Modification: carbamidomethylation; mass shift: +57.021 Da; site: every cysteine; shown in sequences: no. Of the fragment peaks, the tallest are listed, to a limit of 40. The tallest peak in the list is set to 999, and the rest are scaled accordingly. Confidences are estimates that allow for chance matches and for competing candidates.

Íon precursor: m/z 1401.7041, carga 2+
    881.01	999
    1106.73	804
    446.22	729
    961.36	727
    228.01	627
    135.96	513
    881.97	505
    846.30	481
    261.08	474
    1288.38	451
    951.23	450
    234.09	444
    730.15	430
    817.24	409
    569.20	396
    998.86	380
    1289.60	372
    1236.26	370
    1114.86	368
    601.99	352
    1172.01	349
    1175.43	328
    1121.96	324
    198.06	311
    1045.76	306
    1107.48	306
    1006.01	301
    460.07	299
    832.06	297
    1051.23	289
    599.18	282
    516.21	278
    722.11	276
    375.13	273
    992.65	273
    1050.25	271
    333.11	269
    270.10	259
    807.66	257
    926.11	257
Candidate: INPYMSSPCHVEVILTEKEELVSK
Confidence in the match: 90%
Modified residues: only the fixed ones | Formula: C123H200N30O40S2 | Theoretical neutral mass: 2801.3980 Da | Precursor mass error: -1.5 ppm | Intensity explained: 31% | Backbone bonds with an ion: 8 of 23 | Organism: Drosophila melanogaster
Fragment annotation:
234.09 → y2
333.11 → y3
446.22 → y4
832.06 → y7
961.36 → y8
1175.43 → y10
228.01 → b2
1050.25 → b9
460.07 → a4
1288.38 → y11 or y22^2
135.96 → Y immonium

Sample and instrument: Species listed for the study: Drosophila melanogaster and Homo sapiens. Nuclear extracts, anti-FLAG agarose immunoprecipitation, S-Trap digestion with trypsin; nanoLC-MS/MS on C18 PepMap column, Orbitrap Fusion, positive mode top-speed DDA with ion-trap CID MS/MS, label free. The sample: strain: S2. Enzyme: trypsin. Source instrument: Orbitrap Fusion. Fragments were measured at unit resolution, so match them within 0.5 m/z.